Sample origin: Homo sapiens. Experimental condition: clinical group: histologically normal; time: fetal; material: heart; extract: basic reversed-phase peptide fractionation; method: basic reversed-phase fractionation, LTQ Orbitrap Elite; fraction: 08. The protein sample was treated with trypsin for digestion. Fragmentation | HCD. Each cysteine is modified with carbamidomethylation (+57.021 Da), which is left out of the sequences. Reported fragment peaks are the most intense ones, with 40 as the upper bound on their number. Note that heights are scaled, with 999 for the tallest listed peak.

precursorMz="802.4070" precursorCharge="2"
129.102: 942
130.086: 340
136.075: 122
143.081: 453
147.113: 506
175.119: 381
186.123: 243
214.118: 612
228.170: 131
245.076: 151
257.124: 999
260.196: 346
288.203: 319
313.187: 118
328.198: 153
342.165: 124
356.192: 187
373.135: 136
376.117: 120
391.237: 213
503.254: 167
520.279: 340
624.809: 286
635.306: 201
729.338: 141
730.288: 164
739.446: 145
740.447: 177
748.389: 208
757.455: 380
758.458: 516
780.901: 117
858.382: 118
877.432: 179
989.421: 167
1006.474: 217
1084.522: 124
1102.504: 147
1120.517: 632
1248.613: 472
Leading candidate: (+43.01)-VNVKNEEIDEMIK
Confidence: 99%
Modifications: carbamylation on the N-terminus
Formula: C67H114N18O25S
Error: +4.4 ppm
Explained intensity: 74%
Bonds covered: 12 of 12
Protein match: Myosin regulatory light chain 2, ventricular/cardiac muscle isoform (MYL2, P10916)
Residues: 59-71
Species: Homo sapiens
Order not fixed by the main ion series: none
What each peak is:
129.102: 942 y1-H2O
130.086: 340 y1-NH3
136.075: 122 n/a
143.081: 453 b1
147.113: 506 y1
175.119: 381 n/a
186.123: 243 internal NV-CO
214.118: 612 internal NV
228.170: 131 internal VK
245.076: 151 internal DE
257.124: 999 b2
260.196: 346 y2
288.203: 319 n/a
313.187: 118 n/a
328.198: 153 a3
342.165: 124 n/a
356.192: 187 b3
373.135: 136 internal NEE
376.117: 120 internal DEM
391.237: 213 y3
503.254: 167 y4-NH3
520.279: 340 y4
624.809: 286 y10++
635.306: 201 y5
729.338: 141 n/a
730.288: 164 n/a
739.446: 145 n/a
740.447: 177 n/a
748.389: 208 y6
757.455: 380 n/a
758.458: 516 n/a
780.901: 117 n/a
858.382: 118 n/a
877.432: 179 y7
989.421: 167 n/a
1006.474: 217 y8
1084.522: 124 b9
1102.504: 147 y9-H2O
1120.517: 632 y9
1248.613: 472 y10